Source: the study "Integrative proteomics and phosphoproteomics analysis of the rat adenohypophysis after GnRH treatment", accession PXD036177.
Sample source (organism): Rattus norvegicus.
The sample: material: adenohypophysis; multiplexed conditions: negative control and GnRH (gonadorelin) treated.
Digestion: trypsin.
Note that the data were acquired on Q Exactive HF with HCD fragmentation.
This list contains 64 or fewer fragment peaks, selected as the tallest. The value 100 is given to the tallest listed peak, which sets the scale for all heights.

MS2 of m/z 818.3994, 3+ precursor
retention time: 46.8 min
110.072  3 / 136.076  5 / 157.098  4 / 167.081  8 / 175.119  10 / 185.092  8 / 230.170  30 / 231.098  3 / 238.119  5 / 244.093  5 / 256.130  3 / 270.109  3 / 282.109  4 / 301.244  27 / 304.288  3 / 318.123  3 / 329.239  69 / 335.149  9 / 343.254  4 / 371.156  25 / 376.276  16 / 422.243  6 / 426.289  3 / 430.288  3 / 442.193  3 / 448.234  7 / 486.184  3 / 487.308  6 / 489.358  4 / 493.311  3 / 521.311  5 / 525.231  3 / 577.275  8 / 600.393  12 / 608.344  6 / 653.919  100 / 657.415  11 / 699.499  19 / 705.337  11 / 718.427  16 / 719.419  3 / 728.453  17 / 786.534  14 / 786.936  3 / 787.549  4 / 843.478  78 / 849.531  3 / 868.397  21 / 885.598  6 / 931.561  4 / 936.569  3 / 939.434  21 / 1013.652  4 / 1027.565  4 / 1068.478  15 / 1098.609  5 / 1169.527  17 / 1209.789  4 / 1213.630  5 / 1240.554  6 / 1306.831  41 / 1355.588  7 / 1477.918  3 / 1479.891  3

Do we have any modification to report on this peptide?
Yes; a TMT 6/10/11-plex tag on the N-terminus and carbamidomethylation on C20.

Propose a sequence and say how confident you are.
(+229.16)-LSGLGADPSADATEAYQELC(+57.02)R (confidence 99%)

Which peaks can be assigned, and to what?
136.08 -> imm. Y | 175.12 -> y1 | 230.17 -> cleaved tag | 238.12 -> internal-PSA-H2O | 244.09 -> internal-GAD | 256.13 -> internal-PSA | 318.12 -> y2-NH3 | 335.15 -> y2 | 343.25 -> b1 | 371.16 -> internal-ADPS | 430.29 -> b2 | 442.19 -> internal-PSADA | 448.23 -> y3 | 487.31 -> b3 | 577.28 -> y4 | 600.39 -> b4 | 657.42 -> b5 | 705.34 -> y5 | 728.45 -> b6 | 843.48 -> b7 | 868.40 -> y6 | 939.43 -> y7 | 1027.57 -> b9 | 1068.48 -> y8 | 1098.61 -> b10 | 1169.53 -> y9 | 1213.63 -> b11 | 1240.55 -> y10 | 1355.59 -> y11
Likely interfering peptide: (+229.16)-VPPVQVSPLIK(+229.16)/2 at m/z 818.03, with 376.28 -> y1 | 426.29 -> b2 | 489.36 -> y2 | 699.50 -> y4 | 786.53 -> y5 | 885.60 -> y6 | 936.57 -> b7 | 1013.65 -> y7 | 1306.83 -> y10